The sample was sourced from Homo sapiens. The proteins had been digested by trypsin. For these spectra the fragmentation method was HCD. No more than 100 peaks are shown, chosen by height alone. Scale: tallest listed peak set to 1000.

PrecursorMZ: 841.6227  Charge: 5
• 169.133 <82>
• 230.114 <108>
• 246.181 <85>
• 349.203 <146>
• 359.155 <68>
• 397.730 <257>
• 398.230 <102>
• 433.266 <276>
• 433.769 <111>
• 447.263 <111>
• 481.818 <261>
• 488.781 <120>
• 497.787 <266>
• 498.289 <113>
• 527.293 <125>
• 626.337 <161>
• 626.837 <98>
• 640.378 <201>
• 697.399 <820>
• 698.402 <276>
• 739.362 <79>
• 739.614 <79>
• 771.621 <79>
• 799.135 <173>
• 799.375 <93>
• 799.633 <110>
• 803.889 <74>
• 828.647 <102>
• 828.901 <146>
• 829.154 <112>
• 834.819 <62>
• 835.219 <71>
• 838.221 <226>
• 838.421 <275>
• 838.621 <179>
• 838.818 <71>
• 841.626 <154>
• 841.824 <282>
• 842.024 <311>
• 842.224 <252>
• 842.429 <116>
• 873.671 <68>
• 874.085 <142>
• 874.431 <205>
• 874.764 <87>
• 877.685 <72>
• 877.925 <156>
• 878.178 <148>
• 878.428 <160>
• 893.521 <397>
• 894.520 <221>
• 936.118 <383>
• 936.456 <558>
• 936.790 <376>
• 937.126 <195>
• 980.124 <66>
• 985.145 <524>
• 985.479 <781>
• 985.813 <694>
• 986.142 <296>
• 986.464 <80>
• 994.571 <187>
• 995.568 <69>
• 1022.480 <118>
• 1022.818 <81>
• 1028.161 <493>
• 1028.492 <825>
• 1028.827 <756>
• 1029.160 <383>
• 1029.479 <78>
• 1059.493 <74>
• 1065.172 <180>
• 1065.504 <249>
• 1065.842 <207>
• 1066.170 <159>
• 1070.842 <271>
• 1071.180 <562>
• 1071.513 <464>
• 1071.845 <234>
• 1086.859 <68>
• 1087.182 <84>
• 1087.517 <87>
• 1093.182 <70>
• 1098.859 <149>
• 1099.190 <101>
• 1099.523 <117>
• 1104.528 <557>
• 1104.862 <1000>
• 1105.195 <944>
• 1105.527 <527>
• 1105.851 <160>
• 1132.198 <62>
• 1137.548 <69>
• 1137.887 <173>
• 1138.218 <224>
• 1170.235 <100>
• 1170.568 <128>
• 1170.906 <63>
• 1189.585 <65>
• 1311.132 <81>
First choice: LREQLGPVTQEFWDNLEKETEGLRQEMSKDLEEVK (99%)
Mods: none | Chemical formula: C182H291N49O63S | Calculated monoisotopic mass: 4203.0794 Da | Explained intensity: 75% | Backbone bonds with an ion: 10 of 34 | Taxon: Homo sapiens | Precursor neutral mass: 4203.077 Da
Peak assignments:
m/z 230.114: int. TQ
m/z 246.181: y2
m/z 349.203: b6++
m/z 359.155: int. TQE
m/z 397.730: b7++
m/z 398.230: b7++ isotope
m/z 447.263: b8++
m/z 488.781: b9-H2O++
m/z 497.787: b9++
m/z 498.289: b9++ isotope
m/z 527.293: b4
m/z 626.337: b11++
m/z 626.837: b11++ isotope
m/z 640.378: b5
m/z 697.399: b6
m/z 698.402: b6 isotope
m/z 838.221: precursor-NH3^5
m/z 838.421: precursor-NH3^5 isotope
m/z 838.621: precursor-NH3^5 2nd isotope
m/z 838.818: precursor-NH3^5 3rd isotope
m/z 841.626: precursor^5
m/z 841.824: precursor^5 isotope
m/z 842.024: precursor^5 2nd isotope
m/z 842.224: precursor^5 3rd isotope
m/z 893.521: b8
m/z 894.520: b8 isotope
m/z 936.118: y23+++
m/z 936.456: y23+++ isotope
m/z 936.790: y23+++ 2nd isotope
m/z 937.126: y23+++ 3rd isotope
m/z 985.145: y24+++
m/z 985.479: y24+++ isotope
m/z 985.813: y24+++ 2nd isotope
m/z 986.142: y24+++ 3rd isotope
m/z 994.571: b9
m/z 995.568: b9 isotope
m/z 1028.161: y25+++
m/z 1028.492: y25+++ isotope
m/z 1028.827: y25+++ 2nd isotope
m/z 1029.160: y25+++ 3rd isotope
m/z 1070.842: y26+++
m/z 1071.180: y26+++ isotope
m/z 1071.513: y26+++ 2nd isotope
m/z 1071.845: y26+++ 3rd isotope
m/z 1104.528: y27+++
m/z 1104.862: y27+++ isotope
m/z 1105.195: y27+++ 2nd isotope
m/z 1105.527: y27+++ 3rd isotope
m/z 1137.548: y28+++
m/z 1137.887: y28+++ isotope
m/z 1138.218: y28+++ 2nd isotope
m/z 1189.585: y10-H2O